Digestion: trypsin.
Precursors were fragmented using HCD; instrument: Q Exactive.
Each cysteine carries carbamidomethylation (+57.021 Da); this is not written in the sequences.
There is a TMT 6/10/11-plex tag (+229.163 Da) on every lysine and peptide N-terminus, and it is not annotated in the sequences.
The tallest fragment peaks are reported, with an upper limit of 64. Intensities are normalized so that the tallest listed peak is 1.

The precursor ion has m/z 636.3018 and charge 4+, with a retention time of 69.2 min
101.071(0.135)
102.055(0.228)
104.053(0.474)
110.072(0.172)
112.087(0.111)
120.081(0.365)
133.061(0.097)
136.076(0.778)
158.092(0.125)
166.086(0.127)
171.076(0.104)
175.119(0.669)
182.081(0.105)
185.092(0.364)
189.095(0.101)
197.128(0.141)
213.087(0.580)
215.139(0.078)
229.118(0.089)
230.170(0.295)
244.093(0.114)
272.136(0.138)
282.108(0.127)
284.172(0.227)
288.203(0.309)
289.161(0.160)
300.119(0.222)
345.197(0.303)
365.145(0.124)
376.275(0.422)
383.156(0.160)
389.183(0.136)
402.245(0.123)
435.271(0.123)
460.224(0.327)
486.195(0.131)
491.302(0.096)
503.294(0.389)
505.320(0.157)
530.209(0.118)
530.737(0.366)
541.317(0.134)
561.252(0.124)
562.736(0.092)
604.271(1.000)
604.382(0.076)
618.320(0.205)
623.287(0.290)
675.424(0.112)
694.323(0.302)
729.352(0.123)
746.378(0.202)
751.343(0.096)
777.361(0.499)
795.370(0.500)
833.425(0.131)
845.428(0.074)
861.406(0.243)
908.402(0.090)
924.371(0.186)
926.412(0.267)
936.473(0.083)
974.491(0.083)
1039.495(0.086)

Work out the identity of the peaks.
m/z 101.071: Q immonium
m/z 102.055: E immonium
m/z 104.053: M immonium
m/z 112.087: R-NH3 immonium
m/z 136.076: Y immonium
m/z 158.092: y1-NH3
m/z 175.119: y1
m/z 185.092: internal PD-CO
m/z 197.128: internal TI-H2O
m/z 213.087: internal PD
m/z 215.139: internal TI
m/z 229.118: internal ID
m/z 230.170: intact tag
m/z 244.093: internal DQ
m/z 272.136: y2-NH3
m/z 282.108: internal PDS-H2O
m/z 289.161: y2
m/z 300.119: internal PDS
m/z 345.197: b1
m/z 402.245: y3
m/z 460.224: b2
m/z 503.294: y4
m/z 530.209: internal PDSTE
m/z 618.320: y5
m/z 623.287: b3
m/z 694.323: b4
m/z 729.352: y6-NH3
m/z 746.378: y6
m/z 777.361: b5-H2O
m/z 795.370: b5
m/z 861.406: y7
m/z 908.402: b6-H2O
m/z 926.412: b6
m/z 974.491: y8
m/z 1039.495: b7

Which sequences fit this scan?
N[Deamidated]DYATMLPDSTEIDQDTINR
Match probability: 0.99
Could also be: none found

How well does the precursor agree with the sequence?
The m/z should be 636.3009 in theory, so the error is +1.5 ppm.

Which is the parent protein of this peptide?
Collagen alpha-2(VI) chain (COL6A2, P12110), residues 214 to 233.